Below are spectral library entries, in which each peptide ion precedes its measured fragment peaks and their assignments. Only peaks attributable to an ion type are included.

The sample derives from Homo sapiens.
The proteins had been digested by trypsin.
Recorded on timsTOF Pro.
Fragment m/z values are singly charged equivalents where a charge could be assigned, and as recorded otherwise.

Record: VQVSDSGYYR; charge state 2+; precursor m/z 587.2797
m=327.201 h=2 b3
m=338.180 h=5 y2
m=396.227 h=4 b4-H2O
m=558.261 h=7 y4
m=627.279 h=4 y5-H2O
m=645.300 h=31 y5
m=760.326 h=7 y6
m=847.360 h=70 y7
m=928.414 h=5 y8-H2O
m=946.431 h=100 y8
m=1057.464 h=9 y9-NH3
m=1074.500 h=8 y9
Confidence in the match: 99%

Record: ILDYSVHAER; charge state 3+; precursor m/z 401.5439
m=375.202 h=14 y3
m=488.728 h=10 y8 2+
m=512.255 h=75 y4
m=593.318 h=11 y5-H2O
m=594.302 h=9 y5-NH3
m=611.328 h=35 y5
m=698.359 h=100 y6
m=843.408 h=7 y7-H2O
m=861.415 h=21 y7
Confidence in the match: 99%

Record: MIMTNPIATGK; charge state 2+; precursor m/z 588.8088
m=217.135 h=10 a2
m=245.130 h=4 b2
m=305.179 h=6 y3
m=325.185 h=3 internal NPI
m=329.127 h=2 internal MTN-H2O
m=347.137 h=3 internal MTN
m=358.208 h=2 y4-H2O
m=376.171 h=4 b3
m=376.217 h=10 y4
m=383.226 h=3 internal PIAT
m=444.189 h=3 internal MTNP
m=459.209 h=5 b4-H2O
m=477.218 h=2 b4
m=489.300 h=3 y5
m=568.345 h=6 y6-H2O
m=586.356 h=50 y6
m=591.266 h=3 b5
m=683.372 h=3 y7-NH3
m=700.400 h=19 y7
m=783.437 h=3 y8-H2O
m=801.448 h=58 y8
m=914.481 h=3 y9-H2O
m=915.476 h=7 y9-NH3
m=932.488 h=100 y9
m=1027.556 h=8 y10-H2O
m=1045.573 h=15 y10
m=1176.603 h=8 precursor
Confidence in the match: 99%